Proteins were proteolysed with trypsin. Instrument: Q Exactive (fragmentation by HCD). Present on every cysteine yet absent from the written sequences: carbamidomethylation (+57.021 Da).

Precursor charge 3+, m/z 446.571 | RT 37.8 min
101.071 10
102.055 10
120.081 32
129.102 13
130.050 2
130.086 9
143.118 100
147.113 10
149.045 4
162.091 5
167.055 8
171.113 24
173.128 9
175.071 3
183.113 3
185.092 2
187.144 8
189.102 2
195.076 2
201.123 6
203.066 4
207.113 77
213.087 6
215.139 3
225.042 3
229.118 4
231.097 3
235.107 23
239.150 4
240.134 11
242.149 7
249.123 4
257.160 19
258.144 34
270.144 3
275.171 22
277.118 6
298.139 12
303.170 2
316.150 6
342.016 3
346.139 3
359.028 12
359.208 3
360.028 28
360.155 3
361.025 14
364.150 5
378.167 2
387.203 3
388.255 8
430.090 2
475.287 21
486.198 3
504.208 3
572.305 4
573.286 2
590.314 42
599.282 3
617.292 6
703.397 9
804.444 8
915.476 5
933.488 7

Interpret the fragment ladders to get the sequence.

Given a precursor m/z of 446.571 and a charge of 3+, the neutral mass equals 1336.691 Da.

y series read C-terminus first; origin at water plus a proton (19.018):
y1 147.113: +128.095 = K
y2 275.171: +128.058 = Q
y3 388.255: +113.084 = L/I
y4 475.287: +87.032 = S
y5 590.314: +115.027 = D
y6 703.397: +113.083 = L/I
y7 804.444: +101.047 = T
y8 933.488: +129.044 = E
The last y ion falls 404.21 short of MH+, which corresponds to a gap (residues unknown)

b series, read from the N-terminus, starting from a proton (1.007):
b2 171.113: +170.106 = perhaps A + V, or G + L/I (order unknown)
b3 258.144: +87.031 = S

Between the cleavages of b 258.144 and y 933.488, by the precursor mass: 147.07 = F

Partial sequence: [170.106]SFETLDSLQK. Leu and Ile weigh the same, so both are written L.

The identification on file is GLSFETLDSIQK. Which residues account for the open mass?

170.106: GL, 170.106 by calculation
The peptide's calculated mass is 1336.687 Da.

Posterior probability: 99%
Annotated peaks: 101.071 imm(Q), 102.055 imm(E), 120.081 imm(F), 129.102 y1-H2O+, 130.086 y1-NH3+, 143.118 a2+, 147.113 y1+, 171.113 b2+, 173.128 internal LS-CO, 175.071 internal DS-CO, 183.113 internal LS-H2O, 187.144 internal TL-CO, 201.123 internal LS, 203.066 internal DS, 207.113 internal SF-CO, 213.087 internal ET-H2O, 215.139 internal TL, 229.118 internal LD, 231.097 internal ET, 235.107 internal SF, 240.134 b3-H2O+, 242.149 internal IQ, 249.123 internal FE-CO, 257.160 y2-H2O+, 258.144 b3+, 275.171 y2+, 277.118 internal FE, 298.139 internal LDS-H2O, 316.150 internal LDS, 346.139 internal SFE-H2O, 360.155 internal FET-H2O, 364.150 internal SFE, 378.167 internal FET, 387.203 b4-H2O+, 388.255 y3+, 475.287 y4+, 572.305 y5-H2O+, 573.286 y5-NH3+, 590.314 y5+, 617.292 b6-H2O+, 703.397 y6+, 804.444 y7+, 915.476 y8-H2O+, 933.488 y8+